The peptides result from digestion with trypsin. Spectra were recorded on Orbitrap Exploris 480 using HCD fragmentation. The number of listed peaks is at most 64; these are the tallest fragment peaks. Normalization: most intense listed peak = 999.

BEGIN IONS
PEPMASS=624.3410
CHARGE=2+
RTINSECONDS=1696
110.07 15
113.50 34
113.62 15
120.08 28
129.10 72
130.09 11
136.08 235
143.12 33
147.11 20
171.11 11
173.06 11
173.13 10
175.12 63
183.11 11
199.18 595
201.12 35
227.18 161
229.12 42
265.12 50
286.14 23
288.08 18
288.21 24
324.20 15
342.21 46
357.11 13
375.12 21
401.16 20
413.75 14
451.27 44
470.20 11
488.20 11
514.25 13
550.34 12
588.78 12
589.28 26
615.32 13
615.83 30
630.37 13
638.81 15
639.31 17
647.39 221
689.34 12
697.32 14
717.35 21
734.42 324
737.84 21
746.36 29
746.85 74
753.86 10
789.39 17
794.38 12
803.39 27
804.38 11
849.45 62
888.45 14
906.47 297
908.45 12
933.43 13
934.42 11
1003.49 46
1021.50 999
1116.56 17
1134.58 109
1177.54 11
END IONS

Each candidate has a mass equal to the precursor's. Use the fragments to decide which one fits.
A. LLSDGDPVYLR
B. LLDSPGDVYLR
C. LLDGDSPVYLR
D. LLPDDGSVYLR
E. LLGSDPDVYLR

Select C (LLDGDSPVYLR).

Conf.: 0.99
What each peak is:
Imm-Y	136.08
int DG	173.06
y_1	175.12
a_2	199.18
int LD-CO	201.12
b_2	227.18
int LD	229.12
int LDG	286.14
int DGD	288.08
y_2	288.21
y_5++	324.20
b_3	342.21
int DGDS	375.12
y_3	451.27
b_5	514.25
y_4	550.34
precursor-NH3++	615.83
y_5-NH3	630.37
y_5	647.39
y_6	734.42
y_7	849.45
y_8	906.47
y_9-H2O	1003.49
y_9	1021.50
y_10	1134.58